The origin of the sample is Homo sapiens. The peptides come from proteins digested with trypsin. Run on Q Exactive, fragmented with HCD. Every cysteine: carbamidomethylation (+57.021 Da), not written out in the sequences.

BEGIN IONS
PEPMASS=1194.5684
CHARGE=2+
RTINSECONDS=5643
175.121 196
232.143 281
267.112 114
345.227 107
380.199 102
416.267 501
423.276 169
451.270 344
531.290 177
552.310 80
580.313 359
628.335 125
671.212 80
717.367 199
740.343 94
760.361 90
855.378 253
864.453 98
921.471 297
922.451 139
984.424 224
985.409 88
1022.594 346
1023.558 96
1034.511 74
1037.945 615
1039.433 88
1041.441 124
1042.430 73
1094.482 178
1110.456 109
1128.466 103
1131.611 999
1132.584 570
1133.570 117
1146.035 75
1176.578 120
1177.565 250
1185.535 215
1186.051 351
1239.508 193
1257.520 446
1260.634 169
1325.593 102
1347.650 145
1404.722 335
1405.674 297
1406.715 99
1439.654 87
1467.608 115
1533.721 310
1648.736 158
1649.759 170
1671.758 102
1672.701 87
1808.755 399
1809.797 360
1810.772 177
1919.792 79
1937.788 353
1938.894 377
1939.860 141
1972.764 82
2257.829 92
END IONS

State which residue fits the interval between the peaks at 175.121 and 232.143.
Delta = 57.022; match: glycine (G) (residue mass 57.021).

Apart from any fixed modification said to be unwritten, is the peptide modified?
Modifications to report: none.

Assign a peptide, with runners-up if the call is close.
VTIHECDEGSEPLGFWDALGR (very high, 99%)

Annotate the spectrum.
175.121 y1; 232.143 y2; 345.227 y3; 416.267 y4; 531.290 y5; 717.367 y6; 864.453 y7; 921.471 y8; 1131.611 y10; 1260.634 y11; 1347.650 y12; 1404.722 y13; 1533.721 y14; 1648.736 y15; 1037.945 y18++; 1094.482 y19++; 451.270 b4; 580.313 b5; 740.343 b6; 855.378 b7; 984.424 b8; 1041.441 b9; 1128.466 b10; 1257.520 b11; 1671.758 b15; 1919.792 y17-H2O; 1110.456 b10-H2O; 1239.508 b11-H2O; 423.276 a4; 1185.535 precursor-H2O++; 1186.051 precursor-NH3++; 267.112 internal HE; 380.199 internal IHE